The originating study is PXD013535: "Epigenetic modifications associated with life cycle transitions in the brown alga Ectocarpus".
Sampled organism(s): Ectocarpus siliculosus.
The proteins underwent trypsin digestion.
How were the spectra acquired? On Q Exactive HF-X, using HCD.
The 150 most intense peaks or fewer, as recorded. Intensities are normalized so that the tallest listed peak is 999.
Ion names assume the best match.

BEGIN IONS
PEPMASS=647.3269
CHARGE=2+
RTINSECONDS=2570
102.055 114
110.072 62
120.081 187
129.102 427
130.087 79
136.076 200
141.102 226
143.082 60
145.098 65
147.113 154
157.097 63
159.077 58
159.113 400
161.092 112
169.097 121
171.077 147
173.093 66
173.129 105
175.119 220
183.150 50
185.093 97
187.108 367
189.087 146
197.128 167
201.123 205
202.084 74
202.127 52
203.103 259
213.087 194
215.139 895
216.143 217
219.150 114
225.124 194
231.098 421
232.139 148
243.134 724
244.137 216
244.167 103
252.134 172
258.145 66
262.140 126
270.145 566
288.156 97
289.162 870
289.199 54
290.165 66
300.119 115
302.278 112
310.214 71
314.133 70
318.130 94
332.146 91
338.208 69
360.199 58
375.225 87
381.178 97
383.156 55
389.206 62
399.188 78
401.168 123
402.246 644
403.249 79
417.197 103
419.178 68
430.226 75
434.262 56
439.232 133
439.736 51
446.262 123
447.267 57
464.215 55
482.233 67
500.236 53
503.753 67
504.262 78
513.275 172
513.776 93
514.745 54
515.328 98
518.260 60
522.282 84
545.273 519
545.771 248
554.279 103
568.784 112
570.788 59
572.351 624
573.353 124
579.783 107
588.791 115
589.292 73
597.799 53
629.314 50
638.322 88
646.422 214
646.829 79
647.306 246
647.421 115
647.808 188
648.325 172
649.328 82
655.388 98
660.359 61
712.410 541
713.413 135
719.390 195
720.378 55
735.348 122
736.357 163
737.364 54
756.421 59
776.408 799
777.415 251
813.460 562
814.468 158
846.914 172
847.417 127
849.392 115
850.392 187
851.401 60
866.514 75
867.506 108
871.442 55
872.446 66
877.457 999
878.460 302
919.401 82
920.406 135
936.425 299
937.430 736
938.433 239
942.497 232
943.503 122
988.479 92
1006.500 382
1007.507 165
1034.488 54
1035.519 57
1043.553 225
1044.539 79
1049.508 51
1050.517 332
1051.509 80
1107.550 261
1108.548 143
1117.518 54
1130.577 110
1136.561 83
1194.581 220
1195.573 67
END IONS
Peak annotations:
y9 877.457
y3 289.162
y8 776.408
y4 402.246
y6 572.351
b3-H2O 270.145
y9-CH4SO 813.460
y8-CH4SO 712.410
y11-H2O++ 545.273
internal-TE 231.098
a2 159.113
y10 1006.500
b2 187.108
y9 M+1 878.460
y11 1107.550
internal-TE-CO 203.103
y8 M+1 777.415
y11-H2O++ M+1 545.771
y10-CH4SO 942.497
y11-CH4SO 1043.553
y1 175.119
y12 1194.581
y7 719.390
internal-TE-H2O 213.087
y10 M+1 1007.507
y9-CH4SO M+1 814.468
y2 232.139
internal-ST-H2O 171.077
internal-ST 189.087
y11 M+1 1108.548
y8-CH4SO M+1 713.413
y9++ 439.232
y6 M+1 573.353
y10-CH4SO M+1 943.503
b2-H2O 169.097
y12-H2O++ 588.791
internal-STE-H2O 300.119
immonium E 102.055
internal-ST-CO 161.092
y12-CH4SO 1130.577
b4 417.197
y11++ 554.279
y7-CH4SO 655.388
y5 515.328
b3 288.156
internal-STE 318.130
y10-H2O 988.479
internal-TET 332.146
parent-H2O++ 638.322
y4 M+1 403.249
b4-H2O 399.188
y9-H2O++ 430.226
y12-H2O++ M+1 589.292
internal-TET-H2O 314.133
internal-STET 419.178
y10++ 503.753
y3 M+1 290.165
a4 389.206
y7++ 360.199
internal-TG 159.077
y12++ 597.799
b5-H2O 500.236
y9++ M+1 439.736
Likeliest peptide: VSTETGM(+15.99)GLLGGR 0.99
Mods: oxidation on M7
Matched intensity: 54%
Source protein: ornithine carbamoyltransferase (OTC, D8LLH5)
Location: 71-83
Protein's organism: Ectocarpus siliculosus
Precursor neutral mass: 1292.639 Da
Residues the ladder does not order: none